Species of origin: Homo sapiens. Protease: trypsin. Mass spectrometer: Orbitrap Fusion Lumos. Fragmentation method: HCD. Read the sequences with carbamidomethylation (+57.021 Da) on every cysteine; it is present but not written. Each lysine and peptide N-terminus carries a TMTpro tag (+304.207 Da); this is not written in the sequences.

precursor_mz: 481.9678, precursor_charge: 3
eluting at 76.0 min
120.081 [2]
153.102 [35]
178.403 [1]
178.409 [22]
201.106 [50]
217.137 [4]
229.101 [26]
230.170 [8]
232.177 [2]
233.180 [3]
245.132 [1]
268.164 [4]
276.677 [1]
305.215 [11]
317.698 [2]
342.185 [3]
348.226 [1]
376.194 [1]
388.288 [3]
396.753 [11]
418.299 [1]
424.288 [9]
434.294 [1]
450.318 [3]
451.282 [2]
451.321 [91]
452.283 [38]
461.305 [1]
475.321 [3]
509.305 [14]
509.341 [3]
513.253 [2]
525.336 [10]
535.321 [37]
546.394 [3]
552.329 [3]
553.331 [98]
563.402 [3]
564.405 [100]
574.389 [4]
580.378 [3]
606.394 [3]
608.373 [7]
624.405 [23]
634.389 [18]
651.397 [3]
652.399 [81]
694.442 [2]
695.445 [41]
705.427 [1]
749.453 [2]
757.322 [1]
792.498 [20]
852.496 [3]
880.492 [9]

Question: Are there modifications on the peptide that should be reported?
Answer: No, nothing to report.

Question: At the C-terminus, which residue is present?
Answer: Lysine (K)

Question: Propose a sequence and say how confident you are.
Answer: FTVPMLK 99%

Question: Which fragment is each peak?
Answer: 120.081: immonium F; 201.106: int. PM-CO; 217.137: int. ML-CO; 229.101: int. PM; 245.132: int. ML; 305.215: tag ion; 342.185: int. PML; 348.226: y3++; 396.753: y4++; 424.288: a1; 434.294: y1-NH3; 451.321: y1; 452.283: b1; 525.336: a2; 535.321: b2-H2O; 546.394: y2-H2O; 553.331: b2; 564.405: y2; 624.405: a3; 634.389: b3-H2O; 652.399: b3; 695.445: y3; 749.453: b4; 792.498: y4; 852.496: a5; 880.492: b5

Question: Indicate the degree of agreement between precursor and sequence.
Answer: The theoretical value, m/z 481.9678, yields a relative error of 0.0 ppm.

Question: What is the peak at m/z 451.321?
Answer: The peak at m/z 451.321 comes from y1, that is, the last residue (K), charge 1+.